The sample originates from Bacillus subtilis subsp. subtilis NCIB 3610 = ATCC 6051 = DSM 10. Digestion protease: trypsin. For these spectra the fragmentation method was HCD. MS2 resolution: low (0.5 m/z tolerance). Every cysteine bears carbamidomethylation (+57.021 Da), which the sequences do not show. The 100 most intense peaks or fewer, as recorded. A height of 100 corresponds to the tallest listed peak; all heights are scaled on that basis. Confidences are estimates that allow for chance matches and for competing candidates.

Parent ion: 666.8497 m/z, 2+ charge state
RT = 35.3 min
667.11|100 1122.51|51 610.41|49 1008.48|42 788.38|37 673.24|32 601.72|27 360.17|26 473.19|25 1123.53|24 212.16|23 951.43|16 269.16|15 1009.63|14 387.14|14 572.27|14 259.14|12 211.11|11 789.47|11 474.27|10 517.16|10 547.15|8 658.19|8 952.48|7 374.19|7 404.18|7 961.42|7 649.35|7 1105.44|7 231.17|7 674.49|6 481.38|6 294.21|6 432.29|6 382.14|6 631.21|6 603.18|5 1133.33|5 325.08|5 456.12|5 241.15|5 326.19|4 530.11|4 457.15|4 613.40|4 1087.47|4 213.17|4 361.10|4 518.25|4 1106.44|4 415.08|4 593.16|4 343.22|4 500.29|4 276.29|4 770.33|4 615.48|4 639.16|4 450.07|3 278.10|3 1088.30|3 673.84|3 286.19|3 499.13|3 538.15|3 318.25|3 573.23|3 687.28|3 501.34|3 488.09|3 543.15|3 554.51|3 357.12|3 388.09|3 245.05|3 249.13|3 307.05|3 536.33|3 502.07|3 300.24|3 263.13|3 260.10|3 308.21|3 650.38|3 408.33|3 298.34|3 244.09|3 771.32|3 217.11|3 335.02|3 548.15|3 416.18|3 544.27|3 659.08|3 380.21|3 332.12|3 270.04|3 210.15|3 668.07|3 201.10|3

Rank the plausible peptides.
LPNGYDTVLGQR [0.99]

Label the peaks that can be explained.
360.17 (y3), 473.19 (y4), 572.27 (y5), 673.24 (y6), 788.38 (y7), 951.43 (y8), 1008.48 (y9), 1122.51 (y10), 610.41 (y11^2), 211.11 (b2), 325.08 (b3), 382.14 (b4), 286.19 (y2-NH3), 343.22 (y3-NH3), 456.12 (y4-NH3), 770.33 (y7-H2O), 1105.44 (y10-NH3), 307.05 (b3-H2O), 517.16 (a5), 361.10 (y3 M+1), 474.27 (y4 M+1), 573.23 (y5 M+1), 789.47 (y7 M+1), 952.48 (y8 M+1), 1009.63 (y9 M+1), 1106.44 (y10-NH3 M+1), 1123.53 (y10 M+1)

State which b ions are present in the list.
b2, b3 and b4.

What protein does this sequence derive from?
Uncharacterized ABC transporter ATP-binding protein YfiB (yfiB, P54718), residues 453 to 464.